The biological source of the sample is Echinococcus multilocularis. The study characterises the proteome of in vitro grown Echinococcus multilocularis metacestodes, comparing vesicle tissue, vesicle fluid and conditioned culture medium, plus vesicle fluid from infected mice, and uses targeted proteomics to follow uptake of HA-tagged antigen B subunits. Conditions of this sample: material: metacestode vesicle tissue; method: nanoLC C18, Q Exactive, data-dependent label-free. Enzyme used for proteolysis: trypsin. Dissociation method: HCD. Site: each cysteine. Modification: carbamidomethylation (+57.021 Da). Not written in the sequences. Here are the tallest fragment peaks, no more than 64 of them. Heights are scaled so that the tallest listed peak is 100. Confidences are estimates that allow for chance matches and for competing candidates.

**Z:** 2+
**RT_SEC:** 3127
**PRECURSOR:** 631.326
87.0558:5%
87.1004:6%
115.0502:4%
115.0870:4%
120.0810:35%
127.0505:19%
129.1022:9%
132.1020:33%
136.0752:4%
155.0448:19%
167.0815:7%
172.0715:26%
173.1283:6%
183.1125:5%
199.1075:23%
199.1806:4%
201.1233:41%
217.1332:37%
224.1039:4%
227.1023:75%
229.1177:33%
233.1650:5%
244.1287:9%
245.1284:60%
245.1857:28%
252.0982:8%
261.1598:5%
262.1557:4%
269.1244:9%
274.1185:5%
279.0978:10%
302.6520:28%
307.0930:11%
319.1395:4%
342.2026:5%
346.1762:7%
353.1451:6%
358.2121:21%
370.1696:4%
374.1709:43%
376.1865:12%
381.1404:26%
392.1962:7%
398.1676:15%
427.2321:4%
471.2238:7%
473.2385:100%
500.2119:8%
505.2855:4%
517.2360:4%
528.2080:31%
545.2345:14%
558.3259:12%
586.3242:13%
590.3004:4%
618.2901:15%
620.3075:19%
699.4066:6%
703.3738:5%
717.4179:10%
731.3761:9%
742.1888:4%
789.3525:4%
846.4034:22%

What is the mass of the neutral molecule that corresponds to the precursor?
First m/z − 1.00728, then × 2: 1260.637 Da.

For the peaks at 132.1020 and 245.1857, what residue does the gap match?
A difference of 113.0837 is observed; it matches leucine or isoleucine (L/I), residue mass 113.0841.

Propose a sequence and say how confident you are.
  GNPEFPFLDLL (confident, 99%)

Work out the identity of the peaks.
m/z 473.2385: int. PFLD
m/z 374.1709: int. PEF
m/z 120.0810: imm. F
m/z 132.1020: y1
m/z 528.2080: b5-NH3
m/z 245.1857: y2
m/z 381.1404: b4-NH3
m/z 172.0715: b2
m/z 358.2121: int. PFL
m/z 155.0448: b2-NH3
m/z 618.2901: int. PEFPF
m/z 398.1676: b4
m/z 545.2345: b5
m/z 586.3242: int. PFLDL
m/z 376.1865: int. FLD
m/z 717.4179: y6
m/z 269.1244: b3
m/z 731.3761: int. PEFPFL
m/z 252.0982: b3-NH3
m/z 471.2238: int. PEFP
m/z 392.1962: int. FPF
m/z 699.4066: y6-H2O
m/z 342.2026: y3-H2O
m/z 87.0558: imm. N
m/z 517.2360: a5
m/z 370.1696: a4
m/z 789.3525: b7

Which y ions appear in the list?
y1, y2 and y6.